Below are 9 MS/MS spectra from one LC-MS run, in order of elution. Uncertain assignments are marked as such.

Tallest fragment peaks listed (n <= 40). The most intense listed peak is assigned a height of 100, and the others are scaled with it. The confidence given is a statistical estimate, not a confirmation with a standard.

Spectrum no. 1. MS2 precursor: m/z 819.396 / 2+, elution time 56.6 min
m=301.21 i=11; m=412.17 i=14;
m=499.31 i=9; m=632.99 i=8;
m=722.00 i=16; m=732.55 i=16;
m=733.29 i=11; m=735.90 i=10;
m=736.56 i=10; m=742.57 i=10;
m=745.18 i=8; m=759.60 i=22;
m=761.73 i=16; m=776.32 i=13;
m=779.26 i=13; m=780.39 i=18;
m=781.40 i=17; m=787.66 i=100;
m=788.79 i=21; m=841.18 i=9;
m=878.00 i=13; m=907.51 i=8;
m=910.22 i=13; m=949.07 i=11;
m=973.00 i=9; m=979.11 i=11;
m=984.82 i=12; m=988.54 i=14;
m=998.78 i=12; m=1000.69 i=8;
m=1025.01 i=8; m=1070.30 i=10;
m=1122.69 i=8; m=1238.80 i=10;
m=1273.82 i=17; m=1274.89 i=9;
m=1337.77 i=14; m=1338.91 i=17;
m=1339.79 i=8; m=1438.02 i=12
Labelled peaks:
m/z 732.55: y6
m/z 1337.77: y11
m/z 301.21: b2 +HY
m/z 412.17: b3-H2O
Interpretation: HYEEM(ox)TVLLTETR 60%

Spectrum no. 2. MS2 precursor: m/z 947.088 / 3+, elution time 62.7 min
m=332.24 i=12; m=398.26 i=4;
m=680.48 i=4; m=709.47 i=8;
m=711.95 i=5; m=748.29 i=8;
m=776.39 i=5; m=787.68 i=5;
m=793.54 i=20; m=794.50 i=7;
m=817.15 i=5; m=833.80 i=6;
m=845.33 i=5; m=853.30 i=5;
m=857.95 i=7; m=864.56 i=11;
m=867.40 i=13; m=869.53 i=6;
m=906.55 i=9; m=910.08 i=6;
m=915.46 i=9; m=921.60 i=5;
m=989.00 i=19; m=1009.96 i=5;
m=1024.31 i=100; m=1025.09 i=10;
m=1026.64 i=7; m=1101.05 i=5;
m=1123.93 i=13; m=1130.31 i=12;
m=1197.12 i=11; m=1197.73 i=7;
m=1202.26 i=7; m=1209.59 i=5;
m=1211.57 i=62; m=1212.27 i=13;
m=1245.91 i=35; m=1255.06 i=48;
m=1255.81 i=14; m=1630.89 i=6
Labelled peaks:
m/z 332.24: y3 +PSE
m/z 793.54: y7
m/z 864.56: y8 +A
m/z 1209.59: y11 +TDE
m/z 680.48: y18+++
m/z 1630.89: b16
m/z 1024.31: b20++
m/z 1255.06: b24++
m/z 869.53: b25+++ +P
m/z 921.60: b10-NH3
m/z 1202.26: b23-H2O++
m/z 1245.91: b24-H2O++
m/z 794.50: y7 isotope
Interpretation: VSAAGQTEGHPHDVMITDEAPNYSPSE 60%

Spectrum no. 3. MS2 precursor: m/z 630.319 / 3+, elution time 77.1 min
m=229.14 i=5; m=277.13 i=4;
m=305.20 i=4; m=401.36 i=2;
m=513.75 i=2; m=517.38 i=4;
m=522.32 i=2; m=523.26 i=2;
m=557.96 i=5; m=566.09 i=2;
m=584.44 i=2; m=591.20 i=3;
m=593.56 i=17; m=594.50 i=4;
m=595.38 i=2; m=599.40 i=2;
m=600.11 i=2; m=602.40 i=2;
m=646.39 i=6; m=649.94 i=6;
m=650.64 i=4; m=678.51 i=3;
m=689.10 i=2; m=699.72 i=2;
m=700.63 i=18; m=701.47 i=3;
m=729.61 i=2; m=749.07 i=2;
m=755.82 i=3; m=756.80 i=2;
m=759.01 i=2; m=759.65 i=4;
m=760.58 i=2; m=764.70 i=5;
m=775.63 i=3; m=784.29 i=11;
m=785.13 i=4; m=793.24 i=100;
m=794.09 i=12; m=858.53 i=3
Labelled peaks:
m/z 517.38: y8++
m/z 700.63: y12++
m/z 557.96: b10++
m/z 784.29: b14-H2O++ or y14-H2O++
m/z 793.24: y14++ or b14++
Interpretation: RFDAVIGPEEIDSRER 90%

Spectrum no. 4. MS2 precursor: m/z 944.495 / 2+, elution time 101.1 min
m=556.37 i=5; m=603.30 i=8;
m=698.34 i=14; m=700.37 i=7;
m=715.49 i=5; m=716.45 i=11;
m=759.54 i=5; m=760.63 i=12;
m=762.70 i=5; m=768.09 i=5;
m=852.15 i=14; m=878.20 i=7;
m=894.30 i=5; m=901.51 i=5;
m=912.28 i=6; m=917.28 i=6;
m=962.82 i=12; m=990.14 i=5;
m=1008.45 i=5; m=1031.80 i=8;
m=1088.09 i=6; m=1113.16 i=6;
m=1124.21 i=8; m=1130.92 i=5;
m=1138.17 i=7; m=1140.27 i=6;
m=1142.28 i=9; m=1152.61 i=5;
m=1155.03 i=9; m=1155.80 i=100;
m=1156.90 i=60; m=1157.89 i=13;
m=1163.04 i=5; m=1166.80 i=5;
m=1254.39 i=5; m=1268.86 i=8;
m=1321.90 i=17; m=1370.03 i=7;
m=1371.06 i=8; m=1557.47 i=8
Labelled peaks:
m/z 759.54: y9
m/z 1155.80: y13
m/z 1268.86: y14 +I
m/z 1370.03: y15 +T
m/z 603.30: b6-NH3
m/z 715.49: b7-H2O
m/z 716.45: b7-NH3
m/z 901.51: a9
m/z 1156.90: y13 isotope
Interpretation: M(ox)NAGETIPVTVLGGSLGAGK 60%

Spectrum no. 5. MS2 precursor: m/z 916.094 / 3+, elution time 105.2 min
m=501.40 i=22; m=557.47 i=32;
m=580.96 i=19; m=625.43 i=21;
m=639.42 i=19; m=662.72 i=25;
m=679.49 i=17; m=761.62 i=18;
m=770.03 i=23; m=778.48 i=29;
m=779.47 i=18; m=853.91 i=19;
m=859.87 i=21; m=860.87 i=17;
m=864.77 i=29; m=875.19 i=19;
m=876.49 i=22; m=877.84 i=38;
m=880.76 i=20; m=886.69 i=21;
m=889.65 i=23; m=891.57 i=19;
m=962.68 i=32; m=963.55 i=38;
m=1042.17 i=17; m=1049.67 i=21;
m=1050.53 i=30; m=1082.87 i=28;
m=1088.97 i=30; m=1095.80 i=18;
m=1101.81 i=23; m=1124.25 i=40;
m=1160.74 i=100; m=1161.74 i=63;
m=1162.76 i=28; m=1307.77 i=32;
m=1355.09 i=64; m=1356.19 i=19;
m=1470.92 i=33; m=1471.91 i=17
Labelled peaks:
m/z 557.47: y5
m/z 1160.74: y10
m/z 1307.77: y11 +F
m/z 1470.92: y12 +Y
m/z 877.84: y22+++
m/z 679.49: b5
m/z 778.48: b6 +V
m/z 891.57: b7 +L
m/z 962.68: b8 +A
m/z 1049.67: b9 +S
m/z 1095.80: b18++
m/z 779.47: b6 isotope
m/z 1161.74: y10 isotope
m/z 1471.91: y12 isotope
Interpretation: DREDYVLASKVYFPFDEDNPNGR 90%

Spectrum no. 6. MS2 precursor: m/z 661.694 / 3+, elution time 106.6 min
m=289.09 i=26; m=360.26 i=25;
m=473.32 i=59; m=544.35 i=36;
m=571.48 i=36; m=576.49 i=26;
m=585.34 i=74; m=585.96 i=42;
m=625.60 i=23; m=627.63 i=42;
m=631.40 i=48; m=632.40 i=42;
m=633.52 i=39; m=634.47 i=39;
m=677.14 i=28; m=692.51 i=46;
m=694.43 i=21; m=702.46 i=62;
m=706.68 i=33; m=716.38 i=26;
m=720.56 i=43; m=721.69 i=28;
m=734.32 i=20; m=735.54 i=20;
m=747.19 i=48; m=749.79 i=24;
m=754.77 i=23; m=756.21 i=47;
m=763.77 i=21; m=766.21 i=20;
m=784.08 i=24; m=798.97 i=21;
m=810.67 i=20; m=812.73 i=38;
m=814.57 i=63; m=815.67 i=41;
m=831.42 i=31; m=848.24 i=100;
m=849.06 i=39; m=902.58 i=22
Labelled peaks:
m/z 289.09: y3 +GGR
m/z 360.26: y4 +A
m/z 473.32: y5 +I
m/z 544.35: y6 +A
m/z 631.40: y7 +S
m/z 702.46: y8 +A
m/z 831.42: y9 +E
m/z 902.58: y10 +A
m/z 585.34: y13++ +PGI
m/z 763.77: y16++ +IGW
m/z 571.48: b5
m/z 814.57: b7 +GW
m/z 677.14: b13++
m/z 720.56: b14++ +S
m/z 756.21: b15++ +A
m/z 812.73: b16++ +I
m/z 848.24: b17++ +A
m/z 576.49: y13-H2O++
m/z 815.67: b7 isotope
Interpretation: SKELIGWPGIAEASAIAGGR 99%

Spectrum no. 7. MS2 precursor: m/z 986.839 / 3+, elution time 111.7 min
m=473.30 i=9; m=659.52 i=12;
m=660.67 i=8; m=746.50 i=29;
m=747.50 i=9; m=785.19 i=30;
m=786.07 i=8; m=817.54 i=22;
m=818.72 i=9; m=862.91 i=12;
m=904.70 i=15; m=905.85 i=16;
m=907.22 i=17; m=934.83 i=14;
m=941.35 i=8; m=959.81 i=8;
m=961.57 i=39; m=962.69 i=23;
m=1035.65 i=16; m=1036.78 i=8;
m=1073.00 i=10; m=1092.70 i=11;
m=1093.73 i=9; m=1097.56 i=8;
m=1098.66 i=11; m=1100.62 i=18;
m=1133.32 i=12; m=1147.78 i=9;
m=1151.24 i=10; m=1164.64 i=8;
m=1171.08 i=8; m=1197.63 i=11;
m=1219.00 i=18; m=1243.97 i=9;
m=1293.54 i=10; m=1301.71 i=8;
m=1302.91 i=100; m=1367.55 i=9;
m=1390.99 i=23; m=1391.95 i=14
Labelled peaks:
m/z 473.30: y4
m/z 659.52: y6 +GE
m/z 746.50: y7 +S
m/z 817.54: y8 +A
m/z 904.70: y9 +S
m/z 961.57: y10 +G
m/z 1092.70: y11 +M
m/z 785.19: y15++
m/z 1133.32: y21++
m/z 1390.99: b12
m/z 1243.97: b23++
m/z 747.50: y7 isotope
m/z 818.72: y8 isotope
m/z 962.69: y10 isotope
m/z 1093.73: y11 isotope
m/z 1391.95: b12 isotope
Interpretation: LLEPIQNVRIDVPSEYMGSASGEIQGR 90%

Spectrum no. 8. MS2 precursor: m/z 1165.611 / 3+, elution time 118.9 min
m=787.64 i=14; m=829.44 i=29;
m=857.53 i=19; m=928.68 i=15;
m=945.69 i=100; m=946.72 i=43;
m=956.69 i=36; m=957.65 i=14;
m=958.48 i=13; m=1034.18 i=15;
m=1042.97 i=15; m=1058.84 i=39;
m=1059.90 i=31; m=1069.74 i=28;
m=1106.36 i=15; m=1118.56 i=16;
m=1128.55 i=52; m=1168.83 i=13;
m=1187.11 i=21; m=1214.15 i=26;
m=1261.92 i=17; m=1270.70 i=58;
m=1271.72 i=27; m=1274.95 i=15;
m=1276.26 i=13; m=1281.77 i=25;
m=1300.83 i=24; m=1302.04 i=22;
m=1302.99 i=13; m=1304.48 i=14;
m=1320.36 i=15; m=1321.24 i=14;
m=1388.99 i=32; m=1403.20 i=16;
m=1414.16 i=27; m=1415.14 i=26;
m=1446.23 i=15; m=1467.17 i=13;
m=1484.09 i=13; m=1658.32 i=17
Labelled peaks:
m/z 787.64: y8
m/z 945.69: y10 +GT
m/z 1058.84: y11 +I
m/z 1300.83: y13 +NK
m/z 1414.16: y14 +I
m/z 829.44: y17++ +GSV
m/z 1042.97: y22++
m/z 1214.15: y26++
m/z 1446.23: y30++
m/z 857.53: b7
m/z 956.69: b8 +V
m/z 1069.74: b9 +L
m/z 1168.83: b10 +V
m/z 1304.48: b26++
m/z 928.68: y10-NH3 or a8
m/z 946.72: y10 isotope
m/z 1059.90: y11 isotope
m/z 1415.14: y14 isotope
Interpretation: YLNDVDHVLVGADAVAADGSVINKIGTSGLAVNAR 90%

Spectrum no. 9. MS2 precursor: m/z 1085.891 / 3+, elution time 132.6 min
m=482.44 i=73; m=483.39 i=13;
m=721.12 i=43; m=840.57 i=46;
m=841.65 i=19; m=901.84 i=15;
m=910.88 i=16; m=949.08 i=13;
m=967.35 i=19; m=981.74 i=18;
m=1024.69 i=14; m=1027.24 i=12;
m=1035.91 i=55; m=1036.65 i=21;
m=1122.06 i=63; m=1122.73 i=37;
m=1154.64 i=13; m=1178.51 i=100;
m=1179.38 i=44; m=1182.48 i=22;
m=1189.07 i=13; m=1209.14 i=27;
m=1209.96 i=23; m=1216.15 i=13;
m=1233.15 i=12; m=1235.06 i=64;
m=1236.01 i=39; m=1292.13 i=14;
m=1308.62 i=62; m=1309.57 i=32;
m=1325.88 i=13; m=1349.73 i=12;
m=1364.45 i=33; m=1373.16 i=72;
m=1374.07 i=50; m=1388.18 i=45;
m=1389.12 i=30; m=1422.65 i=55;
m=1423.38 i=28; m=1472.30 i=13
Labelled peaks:
m/z 482.44: y4
m/z 840.57: y7 +END
m/z 1325.88: y11
m/z 721.12: y12++ +D
m/z 910.88: y15++ +YTD
m/z 967.35: y16++ +L
m/z 1035.91: y17++ +H
m/z 1178.51: y20++ +LTA
m/z 1235.06: y21++ +L
m/z 1308.62: y22++ +F
m/z 1373.16: y23++ +E
m/z 1422.65: y24++ +V
m/z 981.74: y25+++ +V
m/z 1024.69: y26+++ +E
m/z 1388.18: b24++
m/z 483.39: y4 isotope
m/z 841.65: y7 isotope
Interpretation: ALEVVEFLLTAHLYTDDRTLDENDLPPR 90%

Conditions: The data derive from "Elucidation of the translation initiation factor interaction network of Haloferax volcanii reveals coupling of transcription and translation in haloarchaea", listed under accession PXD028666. This sample is of Haloferax volcanii origin. The study maps the protein-protein interaction network of archaeal translation initiation factors and RNA polymerase subunits in Haloferax volcanii. N-terminally His6-tagged baits were overproduced in deletion or wild-type strains, affinity isolated under high salt, and co-isolated proteins identified by LC-MS/MS, with DHFR-overproducing and empty-vector strains as negative controls, in three biological replicates. The sample: material: cytoplasmic extract, nickel affinity eluate; extract: His6-tag co-affinity isolation, tryptic digest. Digestion enzyme: trypsin. The peptide ions were fragmented by CID; the mass spectrometer was LTQ Orbitrap Velos. Fragments were measured at unit resolution, so match them within 0.5 m/z.